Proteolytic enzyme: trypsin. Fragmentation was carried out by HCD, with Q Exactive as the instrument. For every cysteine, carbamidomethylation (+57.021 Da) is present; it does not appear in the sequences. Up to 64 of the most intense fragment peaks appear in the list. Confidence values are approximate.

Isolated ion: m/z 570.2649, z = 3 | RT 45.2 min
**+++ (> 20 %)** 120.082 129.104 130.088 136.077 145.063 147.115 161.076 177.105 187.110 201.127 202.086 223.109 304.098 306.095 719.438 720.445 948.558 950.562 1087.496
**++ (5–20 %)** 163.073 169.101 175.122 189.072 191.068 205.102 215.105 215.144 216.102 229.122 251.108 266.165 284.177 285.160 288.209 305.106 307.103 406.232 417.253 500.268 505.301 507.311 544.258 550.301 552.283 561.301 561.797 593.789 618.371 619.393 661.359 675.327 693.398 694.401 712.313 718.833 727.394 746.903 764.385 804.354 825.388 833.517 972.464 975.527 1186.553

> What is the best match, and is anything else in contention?
#1 SGGASYVDFLCHMHK (confident, 99%)

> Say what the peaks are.
120.08 [immonium F], 129.10 [y1-H2O], 130.09 [y1-NH3], 136.08 [immonium Y], 145.06 [b2], 147.12 [y1], 202.09 [b3], 216.10 [internal GAS], 266.17 [y2-H2O], 284.18 [y2], 544.26 [y8^2], 552.28 [y4], 593.79 [y9^2], 675.33 [y10^2], 712.31 [y5], 718.83 [y11^2], 825.39 [y6], 972.46 [y7], 1087.50 [y8], 1186.55 [y9]

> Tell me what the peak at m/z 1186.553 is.
Peak at m/z 1186.553, assigned y9: the last 9 residues (VDFLCHMHK), charge 1+.

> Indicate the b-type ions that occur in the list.
b2 and b3.

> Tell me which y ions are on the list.
y1, y2, y4, y5, y6, y7, y8, y9, y10 and y11.

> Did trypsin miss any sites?
No, none.